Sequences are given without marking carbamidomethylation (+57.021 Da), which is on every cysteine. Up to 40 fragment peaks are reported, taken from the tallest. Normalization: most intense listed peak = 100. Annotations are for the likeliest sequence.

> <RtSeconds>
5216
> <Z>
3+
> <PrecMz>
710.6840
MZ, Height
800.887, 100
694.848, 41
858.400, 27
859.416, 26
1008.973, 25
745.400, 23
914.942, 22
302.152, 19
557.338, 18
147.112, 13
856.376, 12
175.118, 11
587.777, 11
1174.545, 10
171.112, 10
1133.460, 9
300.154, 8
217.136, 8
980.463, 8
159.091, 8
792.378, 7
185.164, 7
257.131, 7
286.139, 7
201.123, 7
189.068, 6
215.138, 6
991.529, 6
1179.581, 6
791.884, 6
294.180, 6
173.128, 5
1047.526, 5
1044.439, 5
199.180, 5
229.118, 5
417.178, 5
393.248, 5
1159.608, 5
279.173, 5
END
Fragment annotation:
b2 171.112
y1 175.118
internal GM 189.068
internal LD-CO 201.123
internal LT 215.138
internal LD 229.118
y5²⁺ 279.173
b3 302.152
internal GMLD 417.178
y5 557.338
y12²⁺ 694.848
y7 745.400
y14-H2O²⁺ 791.884
y14-NH3²⁺ 792.378
y14²⁺ 800.887
y15²⁺ 858.400
y16²⁺ 914.942
y17²⁺ 980.463
y18²⁺ 1008.973
Sequence: LGMLDPDERDKDGMPLTAR
Assignment confidence: confident, 99%
Chemical formula: C88H148N26O31S2; Backbone bonds with an ion: 9 of 18; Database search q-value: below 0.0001; Protein: Peroxiredoxin-6 (prdx6, A0A671V7L5); Precursor neutral mass: 2129.030 Da; Stretches of unproven order: P6-D7, E8-D12, G13-M14, P15-A18

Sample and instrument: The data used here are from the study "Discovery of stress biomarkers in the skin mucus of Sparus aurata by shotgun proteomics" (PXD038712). The sample was obtained from Sparus aurata. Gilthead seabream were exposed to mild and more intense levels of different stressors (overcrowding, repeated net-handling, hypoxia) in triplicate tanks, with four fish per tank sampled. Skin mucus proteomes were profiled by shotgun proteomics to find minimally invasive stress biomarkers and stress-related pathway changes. Sample conditions: material: skin mucus; treatment: hypoxia. Peptides were generated by digestion with trypsin. Instrument of acquisition: Q Exactive.